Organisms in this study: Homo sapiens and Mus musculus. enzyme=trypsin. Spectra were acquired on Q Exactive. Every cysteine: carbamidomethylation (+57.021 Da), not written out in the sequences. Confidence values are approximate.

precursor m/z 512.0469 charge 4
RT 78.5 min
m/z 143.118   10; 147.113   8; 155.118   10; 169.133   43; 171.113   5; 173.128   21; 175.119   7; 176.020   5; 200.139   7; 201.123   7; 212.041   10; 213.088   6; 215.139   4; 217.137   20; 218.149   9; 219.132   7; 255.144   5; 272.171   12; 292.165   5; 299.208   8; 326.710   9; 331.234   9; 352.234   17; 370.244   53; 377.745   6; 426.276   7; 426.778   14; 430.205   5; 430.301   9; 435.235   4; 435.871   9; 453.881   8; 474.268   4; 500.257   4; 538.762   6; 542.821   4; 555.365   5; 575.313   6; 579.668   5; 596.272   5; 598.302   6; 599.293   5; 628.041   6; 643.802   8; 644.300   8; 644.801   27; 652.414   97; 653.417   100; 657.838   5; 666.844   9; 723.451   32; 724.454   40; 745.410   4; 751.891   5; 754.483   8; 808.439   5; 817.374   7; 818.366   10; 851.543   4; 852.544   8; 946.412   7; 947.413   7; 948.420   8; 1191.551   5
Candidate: YKELGEKLSKDPNIVIAK (prob. 90%)
PTMs: none
Formula: C93H157N23O28
Calculated monoisotopic mass: 2044.1568 Da
Precursor mass error: +0.8 ppm
Matched intensity: 11%
Measured neutral mass: 2044.158 Da
Peak assignments:
m/z 143.118   10 = unassigned; 147.113   8 = y1; 155.118   10 = unassigned; 169.133   43 = unassigned; 171.113   5 = unassigned; 173.128   21 = unassigned; 175.119   7 = unassigned; 176.020   5 = unassigned; 200.139   7 = y2-H2O; 201.123   7 = y2-NH3; 212.041   10 = unassigned; 213.088   6 = unassigned; 215.139   4 = unassigned; 217.137   20 = unassigned; 218.149   9 = y2; 219.132   7 = unassigned; 255.144   5 = unassigned; 272.171   12 = unassigned; 292.165   5 = b2; 299.208   8 = unassigned; 326.710   9 = unassigned; 331.234   9 = y3; 352.234   17 = unassigned; 370.244   53 = unassigned; 377.745   6 = y7++; 426.276   7 = unassigned; 426.778   14 = unassigned; 430.205   5 = unassigned; 430.301   9 = y4; 435.235   4 = unassigned; 435.871   9 = unassigned; 453.881   8 = unassigned; 474.268   4 = unassigned; 500.257   4 = unassigned; 538.762   6 = unassigned; 542.821   4 = y10++; 555.365   5 = unassigned; 575.313   6 = unassigned; 579.668   5 = unassigned; 596.272   5 = unassigned; 598.302   6 = unassigned; 599.293   5 = unassigned; 628.041   6 = y17+++; 643.802   8 = unassigned; 644.300   8 = unassigned; 644.801   27 = unassigned; 652.414   97 = unassigned; 653.417   100 = unassigned; 657.838   5 = unassigned; 666.844   9 = unassigned; 723.451   32 = unassigned; 724.454   40 = unassigned; 745.410   4 = unassigned; 751.891   5 = b13++; 754.483   8 = y7; 808.439   5 = b14++; 817.374   7 = unassigned; 818.366   10 = unassigned; 851.543   4 = unassigned; 852.544   8 = unassigned; 946.412   7 = unassigned; 947.413   7 = unassigned; 948.420   8 = unassigned; 1191.551   5 = unassigned